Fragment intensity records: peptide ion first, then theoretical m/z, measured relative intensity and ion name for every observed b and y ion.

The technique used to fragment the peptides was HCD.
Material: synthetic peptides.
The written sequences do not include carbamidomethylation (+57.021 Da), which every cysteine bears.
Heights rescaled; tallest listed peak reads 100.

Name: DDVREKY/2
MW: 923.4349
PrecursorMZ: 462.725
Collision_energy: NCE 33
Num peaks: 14
182.081 100 y1
231.061 28 b2
310.176 10 y2
330.130 4 b3
347.698 76 y5^2
372.188 5 b6^2
405.211 21 y6^2
439.219 3 y3
486.231 20 b4
595.320 33 y4
615.273 25 b5
694.388 38 y5
743.368 53 b6
809.415 9 y6

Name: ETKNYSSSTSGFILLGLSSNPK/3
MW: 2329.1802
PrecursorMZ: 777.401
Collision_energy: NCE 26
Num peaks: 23
147.113 7 y1
244.166 19 y2
358.208 13 y3
408.235 3 y8^2
445.241 14 y4
464.777 3 y9^2
521.319 3 y10^2
532.273 18 y5
636.299 5 b5
645.286 11 b12^2
645.357 20 y6
701.828 14 b13^2
702.378 100 y7
758.370 11 b14^2
814.912 6 b15^2
815.462 42 y8
843.423 5 b16^2
928.546 33 y9
1041.630 8 y10
1044.018 5 b20^2
1142.496 4 b11
1289.564 11 b12
1402.649 9 b13

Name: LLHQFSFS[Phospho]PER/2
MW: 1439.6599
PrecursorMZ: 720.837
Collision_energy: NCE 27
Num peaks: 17
175.119 8 y1
227.175 3 b2
364.234 53 b3
401.214 35 y3
492.293 23 b4
568.213 6 y4
607.753 100 y9^2
639.361 10 b5
664.295 11 y10^2
715.281 4 y5
726.393 4 b6
802.313 16 y6
873.462 3 b7
949.382 26 y7
1077.440 5 y8
1214.499 8 y9
1266.555 3 b10

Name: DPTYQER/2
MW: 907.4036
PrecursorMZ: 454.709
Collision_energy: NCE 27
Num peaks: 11
175.119 18 y1
213.087 25 b2
298.145 6 y4^2
304.162 15 y2
314.135 19 b3
348.669 3 y5^2
397.196 54 y6^2
432.220 52 y3
595.283 95 y4
696.331 100 y5
793.384 3 y6

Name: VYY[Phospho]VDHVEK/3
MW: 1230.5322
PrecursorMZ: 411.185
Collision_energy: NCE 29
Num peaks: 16
147.113 80 y1
256.645 3 y4^2
263.139 12 b2
276.155 40 y2
314.158 3 y5^2
363.693 8 y6^2
375.224 40 y3
429.165 9 b6^2
485.208 85 y7^2
506.169 24 b3
512.283 48 y4
566.739 100 y8^2
627.310 73 y5
726.378 79 y6
857.323 31 b6
969.408 54 y7

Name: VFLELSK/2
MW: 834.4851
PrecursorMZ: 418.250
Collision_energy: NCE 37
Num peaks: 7
147.113 31 y1
234.145 100 y2
247.144 17 b2
347.229 59 y3
476.271 32 y4
589.356 44 y5
736.424 21 y6

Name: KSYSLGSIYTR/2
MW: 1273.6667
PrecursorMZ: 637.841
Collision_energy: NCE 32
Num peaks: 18
175.119 11 y1
216.134 12 b2
276.167 3 y2
379.198 6 b3
439.230 7 y3
466.230 3 b4
552.314 5 y4
579.314 7 b5
636.335 1 b6
639.346 11 y5
696.367 70 y6
723.367 2 b7
809.452 34 y7
836.451 2 b8
896.484 58 y8
999.515 2 b9
1059.547 62 y9
1146.579 100 y10

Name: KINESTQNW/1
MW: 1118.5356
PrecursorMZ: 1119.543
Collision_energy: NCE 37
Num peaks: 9
205.097 70 y1
242.186 39 b2
319.140 67 y2
356.229 88 b3
485.272 100 b4
572.304 36 b5
673.352 33 b6
801.410 52 b7
915.453 33 b8

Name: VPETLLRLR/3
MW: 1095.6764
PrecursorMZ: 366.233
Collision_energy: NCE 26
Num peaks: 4
175.119 3 y1
386.264 18 y6^2
450.785 36 y7^2
499.311 100 y8^2

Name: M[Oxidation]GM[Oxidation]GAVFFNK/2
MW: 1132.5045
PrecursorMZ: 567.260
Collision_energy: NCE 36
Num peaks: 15
147.113 45 y1
205.064 51 b2
261.156 100 y2
327.684 1 y5^2
352.100 17 b3
408.224 77 y3
409.121 5 b4
480.158 14 b5
555.293 82 y4
579.227 11 b6
654.361 38 y5
725.398 13 y6
782.420 61 y7
929.455 6 y8
986.476 6 y9

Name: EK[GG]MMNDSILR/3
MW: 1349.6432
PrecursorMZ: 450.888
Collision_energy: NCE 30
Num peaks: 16
175.119 34 y1
201.147 3 y3^2
244.663 2 y4^2
288.203 100 y2
372.188 11 b2
401.287 72 y3
488.319 73 y4
503.228 15 b3
603.346 42 y5
634.269 4 b4
717.389 23 y6
748.312 2 b5
848.429 3 y7
863.339 2 b6
950.371 1 b7
979.470 1 y8

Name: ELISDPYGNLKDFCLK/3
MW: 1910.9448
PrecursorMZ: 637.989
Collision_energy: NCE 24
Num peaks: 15
147.113 2 y1
243.134 22 b2
356.218 3 b3
547.787 3 y9^2
558.277 1 b5
567.296 3 y4
629.318 3 y10^2
677.845 90 y11^2
682.323 2 y5
735.358 26 y12^2
778.874 100 y13^2
810.418 1 y6
835.416 39 y14^2
891.958 1 y15^2
1094.566 2 y9